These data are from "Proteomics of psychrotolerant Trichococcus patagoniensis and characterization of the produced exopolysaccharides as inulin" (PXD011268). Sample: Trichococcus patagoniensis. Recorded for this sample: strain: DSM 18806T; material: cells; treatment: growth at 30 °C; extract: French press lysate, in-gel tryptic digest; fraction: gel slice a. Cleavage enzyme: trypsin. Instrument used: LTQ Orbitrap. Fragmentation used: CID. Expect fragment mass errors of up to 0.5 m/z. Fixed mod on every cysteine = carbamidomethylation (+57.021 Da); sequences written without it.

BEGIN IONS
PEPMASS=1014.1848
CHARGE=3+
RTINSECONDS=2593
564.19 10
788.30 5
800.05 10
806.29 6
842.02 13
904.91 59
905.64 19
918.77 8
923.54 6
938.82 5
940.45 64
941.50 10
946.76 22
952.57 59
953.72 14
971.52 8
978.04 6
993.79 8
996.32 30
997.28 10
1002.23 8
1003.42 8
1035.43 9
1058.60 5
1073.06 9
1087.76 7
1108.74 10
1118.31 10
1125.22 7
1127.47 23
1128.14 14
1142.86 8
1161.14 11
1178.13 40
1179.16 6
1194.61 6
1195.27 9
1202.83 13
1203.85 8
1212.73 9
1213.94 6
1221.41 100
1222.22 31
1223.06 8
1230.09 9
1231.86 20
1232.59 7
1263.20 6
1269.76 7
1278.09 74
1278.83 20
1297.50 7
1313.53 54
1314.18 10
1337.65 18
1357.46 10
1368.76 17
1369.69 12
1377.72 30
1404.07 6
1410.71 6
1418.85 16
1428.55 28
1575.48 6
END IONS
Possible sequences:
1. GQTQALSTCTLAPLGEHQIIDGLGMVDSK (secure)
Modified residues: only the fixed ones; Cleavages seen: 14 of 28; Protein's organism: Trichococcus patagoniensis; Precursor neutral mass: 3039.533 Da; Residues the ladder does not order: G1-Q2, C9-L11, P13-L14, G15-D21, G22-G24, V26-D27, S28-K29
Fragment ions:
- y8-H2O, 788.30
- y15++, 800.05
- y17++, 904.91
- y18++, 940.45
- y27+++, 952.57
- b21++, 1118.31
- y21++, 1127.47
- y22++, 1178.13
- y23-H2O++, 1212.73
- y23++, 1221.41
- b24++, 1231.86
- b12, 1232.59
- y24++, 1278.09
- b25++, 1297.50
- y25++, 1313.53
- b26-H2O++, 1337.65
- y26-H2O++, 1368.76
- y26++, 1377.72
- b27++, 1404.07
- y27++, 1428.55